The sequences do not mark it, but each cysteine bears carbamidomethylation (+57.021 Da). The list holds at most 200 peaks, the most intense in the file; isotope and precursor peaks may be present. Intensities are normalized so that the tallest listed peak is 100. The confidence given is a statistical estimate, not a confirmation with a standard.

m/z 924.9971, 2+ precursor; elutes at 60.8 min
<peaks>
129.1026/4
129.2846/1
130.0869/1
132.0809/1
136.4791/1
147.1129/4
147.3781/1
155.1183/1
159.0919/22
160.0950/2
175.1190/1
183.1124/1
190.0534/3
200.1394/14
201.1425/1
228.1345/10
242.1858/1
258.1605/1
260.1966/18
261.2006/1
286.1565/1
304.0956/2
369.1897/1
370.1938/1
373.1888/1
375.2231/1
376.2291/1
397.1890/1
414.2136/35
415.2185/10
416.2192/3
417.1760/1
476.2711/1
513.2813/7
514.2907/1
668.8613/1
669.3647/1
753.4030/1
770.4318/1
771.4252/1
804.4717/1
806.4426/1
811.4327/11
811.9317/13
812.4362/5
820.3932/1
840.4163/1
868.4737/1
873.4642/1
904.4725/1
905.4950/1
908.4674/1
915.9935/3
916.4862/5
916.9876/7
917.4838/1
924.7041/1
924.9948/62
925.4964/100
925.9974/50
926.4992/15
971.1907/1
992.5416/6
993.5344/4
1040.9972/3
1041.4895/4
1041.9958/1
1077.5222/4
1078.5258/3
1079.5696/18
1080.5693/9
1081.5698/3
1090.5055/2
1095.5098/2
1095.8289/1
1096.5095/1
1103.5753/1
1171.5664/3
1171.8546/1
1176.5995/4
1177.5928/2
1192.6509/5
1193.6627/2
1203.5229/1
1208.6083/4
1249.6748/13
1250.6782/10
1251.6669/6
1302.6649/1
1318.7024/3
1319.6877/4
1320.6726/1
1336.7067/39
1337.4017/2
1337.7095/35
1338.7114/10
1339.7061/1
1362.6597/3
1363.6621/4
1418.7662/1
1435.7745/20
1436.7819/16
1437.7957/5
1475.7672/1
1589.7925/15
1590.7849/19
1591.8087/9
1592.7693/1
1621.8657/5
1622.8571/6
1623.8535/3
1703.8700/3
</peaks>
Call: NLWVSGLSSTTRATDLK
Reliability: 99%
Could also be: -
PTMs: none | Elemental formula: C80H133N23O27 | Explained intensity: 87% | Protein match: Scaffold attachment factor B2 (SAFB2, Q14151) | Residues: 408-424 | Species: Homo sapiens | Observed mass: 1847.980 Da | Order not fixed by the main ion series: N1-L2, S9-A13
Peaks accounted for: [(147.1129, "y1+ +K"), (260.1966, "y2+ +L"), (375.2231, "y3+ +D"), (476.2711, "y4+ +T"), (992.5416, "y9+"), (1079.5696, "y10+ +S"), (1192.6509, "y11+ +L"), (1249.6748, "y12+ +G"), (1336.7067, "y13+ +S"), (668.8613, "y13++"), (1435.7745, "y14+ +V"), (1621.8657, "y15+ +W"), (811.4327, "y15++"), (228.1345, "b2+ +NL"), (414.2136, "b3+ +W"), (513.2813, "b4+ +V"), (1589.7925, "b15+"), (129.1026, "y1-H2O+"), (130.0869, "y1-NH3+"), (242.1858, "y2-H2O+"), (1318.7024, "y13-H2O+"), (1319.6877, "y13-NH3+"), (397.1890, "b3-NH3+"), (840.4163, "b8-NH3+"), (200.1394, "a2+"), (915.9935, "prec-H2O++"), (916.4862, "prec-NH3++"), (924.9948, "prec++"), (258.1605, "internal WV-CO"), (286.1565, "internal WV"), (373.1888, "internal WVS"), (159.0919, "imm. W"), (160.0950, "imm. W isotope"), (201.1425, "a2+ isotope"), (261.2006, "y2+ isotope"), (415.2185, "b3+ isotope"), (416.2192, "b3+ 2nd isotope"), (669.3647, "y13++ isotope"), (811.9317, "y15++ isotope"), (812.4362, "y15++ 2nd isotope"), (916.9876, "prec-NH3++ isotope"), (917.4838, "prec-NH3++ 2nd isotope"), (925.4964, "prec++ isotope"), (925.9974, "prec++ 2nd isotope"), (926.4992, "prec++ 3rd isotope"), (1080.5693, "y10+ isotope"), (1081.5698, "y10+ 2nd isotope"), (1193.6627, "y11+ isotope"), (1250.6782, "y12+ isotope"), (1337.7095, "y13+ isotope"), (1338.7114, "y13+ 2nd isotope"), (1339.7061, "y13+ 3rd isotope"), (1436.7819, "y14+ isotope"), (1437.7957, "y14+ 2nd isotope"), (1590.7849, "b15+ isotope"), (1622.8571, "y15+ isotope"), (1623.8535, "y15+ 2nd isotope")]

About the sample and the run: Sample organism: Homo sapiens. Experimental condition: strain: U2OS; treatment: hydroxyurea; time: 2 h; extract: His10-SUMO-2 conjugate purification (denaturing). The digestion used trypsin. Fragmentation technique: HCD.